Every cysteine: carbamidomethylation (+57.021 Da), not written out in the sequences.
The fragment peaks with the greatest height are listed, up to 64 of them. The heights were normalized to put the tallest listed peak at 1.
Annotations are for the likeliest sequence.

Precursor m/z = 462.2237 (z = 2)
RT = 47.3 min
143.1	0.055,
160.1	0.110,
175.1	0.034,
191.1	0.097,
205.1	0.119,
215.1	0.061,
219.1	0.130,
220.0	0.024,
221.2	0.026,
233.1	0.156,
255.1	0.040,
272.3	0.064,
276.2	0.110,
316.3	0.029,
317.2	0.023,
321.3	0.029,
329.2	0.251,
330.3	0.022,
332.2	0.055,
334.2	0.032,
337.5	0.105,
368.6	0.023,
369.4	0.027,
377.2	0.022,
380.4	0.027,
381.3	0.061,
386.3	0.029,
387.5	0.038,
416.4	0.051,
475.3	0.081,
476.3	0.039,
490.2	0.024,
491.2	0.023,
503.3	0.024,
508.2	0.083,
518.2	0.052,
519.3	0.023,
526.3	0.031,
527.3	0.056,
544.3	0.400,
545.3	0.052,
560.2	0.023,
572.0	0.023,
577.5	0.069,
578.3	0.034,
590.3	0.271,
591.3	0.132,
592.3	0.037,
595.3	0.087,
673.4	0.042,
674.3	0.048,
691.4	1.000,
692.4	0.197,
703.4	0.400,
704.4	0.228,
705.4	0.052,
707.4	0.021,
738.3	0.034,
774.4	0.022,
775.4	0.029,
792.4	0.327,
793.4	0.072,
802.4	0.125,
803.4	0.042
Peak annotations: {"175.1": "y1 +R", "272.3": "y2 +P", "329.2": "y3 +G", "544.3": "y5 +QS", "691.4": "y6 +F", "792.4": "y7 +T", "233.1": "b2 +MT", "508.2": "b4 +FQ", "595.3": "b5 +S", "526.3": "y5-H2O", "527.3": "y5-NH3", "673.4": "y6-H2O", "674.3": "y6-NH3", "774.4": "y7-H2O", "775.4": "y7-NH3", "215.1": "b2-H2O", "490.2": "b4-H2O", "205.1": "a2", "545.3": "y5 isotope", "692.4": "y6 isotope", "793.4": "y7 isotope"}
Possible peptides: {"MTFQSGPR": "very high, 99%"}
PTMs: none | Formula: C39H62N12O12S | Calculated mass: 922.4331 Da | From protein: Protein translocase subunit SecA (secA, Q6MR29) | Location: 861-868

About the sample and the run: The sample: organism: Bdellovibrio bacteriovorus; material: cells; extract: sucrose gradient top fraction (soluble cytosolic proteins); method: LTQ Orbitrap Velos, CID, 120 min stepped gradient. The protein sample was treated with trypsin for digestion. The fragmentation method was CID. Low-resolution MS/MS; allow 0.5 m/z on fragment masses.